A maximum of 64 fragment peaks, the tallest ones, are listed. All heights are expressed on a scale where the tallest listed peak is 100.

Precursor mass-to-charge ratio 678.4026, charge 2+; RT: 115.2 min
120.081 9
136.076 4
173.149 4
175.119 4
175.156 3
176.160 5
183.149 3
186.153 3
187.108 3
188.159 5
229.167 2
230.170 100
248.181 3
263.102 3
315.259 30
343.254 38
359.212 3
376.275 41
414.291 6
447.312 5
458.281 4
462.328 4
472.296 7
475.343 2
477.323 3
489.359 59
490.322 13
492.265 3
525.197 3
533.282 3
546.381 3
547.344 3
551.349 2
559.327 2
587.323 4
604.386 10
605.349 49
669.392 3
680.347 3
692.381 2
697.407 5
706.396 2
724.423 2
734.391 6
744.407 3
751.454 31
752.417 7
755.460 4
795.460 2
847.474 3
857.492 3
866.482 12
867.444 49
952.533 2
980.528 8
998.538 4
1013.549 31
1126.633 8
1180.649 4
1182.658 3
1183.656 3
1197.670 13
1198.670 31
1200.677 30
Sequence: [TMT6plex]-IFDFDLK[TMT6plex]
Reliability: confident, 99%
Mods: a TMT 6/10/11-plex tag on the N-terminus and a TMT 6/10/11-plex tag on K7
Precursor error: +0.3 ppm
Share of listed intensity explained: 70%
Labelled peaks:
m/z 376.275: y1
m/z 489.359: y2
m/z 604.386: y3
m/z 751.454: y4
m/z 866.482: y5
m/z 1013.549: y6
m/z 343.254: b1
m/z 490.322: b2
m/z 605.349: b3
m/z 752.417: b4
m/z 867.444: b5
m/z 980.528: b6
m/z 315.259: a1
m/z 462.328: a2
m/z 724.423: a4
m/z 952.533: a6
m/z 669.392: precursor-H2O^2
m/z 263.102: internal-FD
m/z 525.197: internal-FDFD
m/z 120.081: Imm-F
m/z 230.170: intact tag

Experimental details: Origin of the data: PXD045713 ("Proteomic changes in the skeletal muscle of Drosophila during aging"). Origin (species): Drosophila melanogaster. Experimental condition: run type: fraction series; strain: w1118; material: thorax (skeletal muscle), male; mixed conditions: age 1 week and 8 weeks; fraction: 6. The digest was prepared with trypsin. Acquisition details: instrument Orbitrap Fusion, fragmentation HCD.